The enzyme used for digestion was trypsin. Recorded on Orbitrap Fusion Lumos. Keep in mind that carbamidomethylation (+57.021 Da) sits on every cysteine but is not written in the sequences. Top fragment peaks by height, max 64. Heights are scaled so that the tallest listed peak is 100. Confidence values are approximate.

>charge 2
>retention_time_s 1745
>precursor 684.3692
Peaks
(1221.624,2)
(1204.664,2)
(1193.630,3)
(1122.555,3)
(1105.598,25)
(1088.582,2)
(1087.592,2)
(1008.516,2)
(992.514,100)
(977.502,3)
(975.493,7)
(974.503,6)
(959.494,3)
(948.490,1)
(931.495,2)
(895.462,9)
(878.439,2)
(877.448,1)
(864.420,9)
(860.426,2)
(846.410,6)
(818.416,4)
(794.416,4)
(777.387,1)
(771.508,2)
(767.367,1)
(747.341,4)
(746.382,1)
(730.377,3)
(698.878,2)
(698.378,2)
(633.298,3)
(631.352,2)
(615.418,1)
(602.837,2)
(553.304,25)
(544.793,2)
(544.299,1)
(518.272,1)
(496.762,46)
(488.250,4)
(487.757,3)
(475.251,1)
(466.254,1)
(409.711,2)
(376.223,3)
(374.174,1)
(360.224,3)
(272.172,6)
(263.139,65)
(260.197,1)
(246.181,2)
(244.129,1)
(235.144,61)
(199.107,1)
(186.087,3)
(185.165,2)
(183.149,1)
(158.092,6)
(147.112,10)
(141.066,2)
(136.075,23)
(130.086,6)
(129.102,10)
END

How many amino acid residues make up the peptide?
It has 11 residues.

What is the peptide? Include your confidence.
YVLPTYRDNVK
Probability correct: 0.99

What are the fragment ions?
y1-H2O	129.102
y1-NH3	130.086
immonium Y	136.075
y1	147.112
internal PT	199.107
a2	235.144
y2	246.181
b2	263.139
y3	360.224
b3	376.223
y4	475.251
y8-H2O 2+	487.757
y8-NH3 2+	488.250
y8 2+	496.762
internal PTYR	518.272
y9-H2O 2+	544.299
y9-NH3 2+	544.793
y9 2+	553.304
y10 2+	602.837
y5	631.352
internal PTYRD	633.298
internal PTYRDN	747.341
y6-NH3	777.387
y6	794.416
y7-H2O	877.448
y7-NH3	878.439
y7	895.462
y8-H2O	974.503
y8-NH3	975.493
y8	992.514
b8	1008.516
y9-H2O	1087.592
y9-NH3	1088.582
y9	1105.598
b9	1122.555
a10	1193.630
y10	1204.664
b10	1221.624